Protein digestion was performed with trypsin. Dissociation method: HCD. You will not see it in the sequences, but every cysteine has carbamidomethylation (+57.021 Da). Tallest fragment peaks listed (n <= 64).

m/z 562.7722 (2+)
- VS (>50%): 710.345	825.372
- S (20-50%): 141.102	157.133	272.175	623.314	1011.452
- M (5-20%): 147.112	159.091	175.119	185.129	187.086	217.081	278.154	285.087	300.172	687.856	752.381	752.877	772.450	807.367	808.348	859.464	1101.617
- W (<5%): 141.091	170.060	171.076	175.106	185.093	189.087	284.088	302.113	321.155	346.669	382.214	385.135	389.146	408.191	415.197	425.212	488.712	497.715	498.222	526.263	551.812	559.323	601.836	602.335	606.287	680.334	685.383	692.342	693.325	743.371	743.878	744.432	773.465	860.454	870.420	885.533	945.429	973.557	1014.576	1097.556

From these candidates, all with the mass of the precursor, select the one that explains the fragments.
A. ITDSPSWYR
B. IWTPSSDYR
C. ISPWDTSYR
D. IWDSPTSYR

Option: D; peptide: IWDSPTSYR. Matched b and y ion counts: 2 for A, 4 for B, 4 for C and 9 for D.

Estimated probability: 0.99
Identified fragments: immonium W (159.091), int(TS-H2O) (171.076), y1 (175.119), int(SP) (185.093), int(TS) (189.087), a2 (272.175), b2 (300.172), int(WD) (302.113), y2-NH3 (321.155), y6-H2O^2 (346.669), int(WDS) (389.146), y3-NH3 (408.191), b3 (415.197), y3 (425.212), y8-NH3^2 (497.715), y4 (526.263), y5-NH3 (606.287), y5 (623.314), y6-H2O (692.342), y6-NH3 (693.325), y6 (710.345), y7-H2O (807.367), y7-NH3 (808.348), y7 (825.372), y8 (1011.452)
Likely also present: ALEGDTSEIGRPAIMK, 3+, precursor 563.29. Ions: y1 (147.112), b2 (185.129), y2 (278.154), y5 (559.323), y7 (772.450), y8 (885.533), y9 (1014.576)